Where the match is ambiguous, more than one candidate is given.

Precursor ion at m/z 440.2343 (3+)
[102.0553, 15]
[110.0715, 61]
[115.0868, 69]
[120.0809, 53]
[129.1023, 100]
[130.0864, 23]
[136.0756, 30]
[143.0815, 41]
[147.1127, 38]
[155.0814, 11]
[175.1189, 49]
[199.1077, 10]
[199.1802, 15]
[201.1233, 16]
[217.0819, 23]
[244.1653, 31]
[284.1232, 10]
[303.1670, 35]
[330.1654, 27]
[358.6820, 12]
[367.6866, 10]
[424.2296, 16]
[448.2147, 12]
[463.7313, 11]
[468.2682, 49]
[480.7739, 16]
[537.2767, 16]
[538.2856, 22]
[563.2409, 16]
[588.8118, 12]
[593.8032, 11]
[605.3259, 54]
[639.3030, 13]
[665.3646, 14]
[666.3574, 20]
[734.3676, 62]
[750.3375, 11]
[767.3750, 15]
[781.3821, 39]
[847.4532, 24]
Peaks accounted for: 175.12 is y1 +R, 468.27 is y4 +GHV, 605.33 is y5 +H, 303.17 is y5 2+, 734.37 is y6 +E, 367.69 is y6 2+, 847.45 is y7 +I, 424.23 is y7 2+, 480.77 is y8 2+ +L, 538.29 is y9 2+ +D, 588.81 is y10 2+ +T, 143.08 is b2 +AA, 358.68 is y6-H2O 2+, 115.09 is a2, 217.08 is TD internal, 330.17 is TDL internal, 102.06 is immonium E, 110.07 is immonium H
Putative peptide: AATDLIEHGHVR (high, 99%)
Modified residues: none; Elemental formula: C56H91N19O18; Calculated monoisotopic mass: 1317.6789 Da; Precursor mass error: +1.6 ppm; Neutral mass: 1317.681 Da; Order not fixed by the main ion series: G9-V11

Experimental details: Source organism: Drosophila melanogaster. Digestion protease: trypsin. Measured on Q Exactive (HCD).